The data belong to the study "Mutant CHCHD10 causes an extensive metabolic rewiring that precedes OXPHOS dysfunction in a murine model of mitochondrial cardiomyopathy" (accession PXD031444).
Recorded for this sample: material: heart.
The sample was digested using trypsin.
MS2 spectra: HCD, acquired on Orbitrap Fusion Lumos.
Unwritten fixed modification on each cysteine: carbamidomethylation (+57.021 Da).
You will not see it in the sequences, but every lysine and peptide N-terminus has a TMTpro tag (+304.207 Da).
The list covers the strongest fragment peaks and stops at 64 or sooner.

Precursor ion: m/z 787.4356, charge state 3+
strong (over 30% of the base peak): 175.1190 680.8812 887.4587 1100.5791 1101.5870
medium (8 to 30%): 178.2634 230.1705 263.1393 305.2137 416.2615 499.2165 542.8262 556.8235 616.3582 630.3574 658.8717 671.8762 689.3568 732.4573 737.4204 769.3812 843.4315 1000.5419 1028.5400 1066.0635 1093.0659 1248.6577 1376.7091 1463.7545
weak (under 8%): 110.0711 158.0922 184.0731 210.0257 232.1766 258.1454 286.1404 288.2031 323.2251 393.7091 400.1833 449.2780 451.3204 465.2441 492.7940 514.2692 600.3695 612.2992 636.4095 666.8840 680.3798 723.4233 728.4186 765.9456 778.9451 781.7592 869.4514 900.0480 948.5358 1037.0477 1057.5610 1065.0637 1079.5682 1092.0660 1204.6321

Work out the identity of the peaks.
175.1190  y1 +R
288.2031  y2 +I
416.2615  y3 +Q
689.3568  y6 +GSE
393.7091  y7^2 +P
887.4587  y8 +T
1000.5419  y9 +I
1101.5870  y10 +T
1248.6577  y11 +F
1376.7091  y12 +Q
1463.7545  y13 +S
948.5358  y14^2 +K
465.2441  b1 +C
449.2780  b2^2 +K
492.7940  b3^2 +S
556.8235  b4^2 +Q
630.3574  b5^2 +F
680.8812  b6^2 +T
737.4204  b7^2 +I
1037.0477  b13^2
158.0922  y1-NH3
769.3812  y7-NH3
869.4514  y8-H2O
671.8762  b6-H2O^2
728.4186  b7-H2O^2
778.9451  b8-H2O^2
1028.5400  b13-NH3^2
781.7592  parent-NH3^3
499.2165  internal PGSEQ
612.2992  internal PGSEQI
305.2137  cleaved tag

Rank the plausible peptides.
1. CKSQFTITPGSEQIR 0.99